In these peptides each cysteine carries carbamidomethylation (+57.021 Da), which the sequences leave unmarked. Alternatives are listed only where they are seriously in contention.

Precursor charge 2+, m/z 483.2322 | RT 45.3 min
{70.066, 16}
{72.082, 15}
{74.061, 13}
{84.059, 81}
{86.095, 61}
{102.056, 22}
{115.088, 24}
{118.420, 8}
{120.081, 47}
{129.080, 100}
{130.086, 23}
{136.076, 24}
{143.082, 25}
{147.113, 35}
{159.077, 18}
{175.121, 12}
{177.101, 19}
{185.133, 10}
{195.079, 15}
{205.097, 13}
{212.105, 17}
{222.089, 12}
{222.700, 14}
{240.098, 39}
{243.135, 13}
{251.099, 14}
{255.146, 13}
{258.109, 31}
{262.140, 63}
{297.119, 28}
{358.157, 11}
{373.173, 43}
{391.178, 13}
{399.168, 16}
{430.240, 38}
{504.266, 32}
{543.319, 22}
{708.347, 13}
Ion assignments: y1 147.113, y2 262.140, y3 391.178, y4 504.266, y6 708.347, b2 258.109, y1-NH3 130.086, y3-H2O 373.173, b2-H2O 240.098, b3-H2O 297.119, a1 102.056, internal GF-CO 177.101, internal GF 205.097, internal LE 243.135, internal LED 358.157, imm. L/I 86.095, imm. F 120.081
Peptide: EQGFLEDK
Posterior probability: 99%
Modified residues: none; Molecular formula: C42H64N10O16; Mass error: -0.3 ppm; Matched intensity: 50%; Cleavages seen: 5 of 7; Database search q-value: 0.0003; Source protein: Capsular polysaccharide biosynthesis protein Cps4H (cps4H, A0A0H2UNF4); Position in protein: 42-49; Stretches of unproven order: E1-Q2, G3-F4

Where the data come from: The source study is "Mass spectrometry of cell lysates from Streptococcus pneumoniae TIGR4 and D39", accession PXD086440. The study's record names Streptococcus pneumoniae TIGR4 and Streptococcus pneumoniae D39. The sample: strain: TIGR4; genotype: wild type; material: cell lysate; extract: size-exclusion fractions 4-5, >10 kDa, SDS-PAGE band. Protease used: trypsin. Instrument = Q Exactive HF.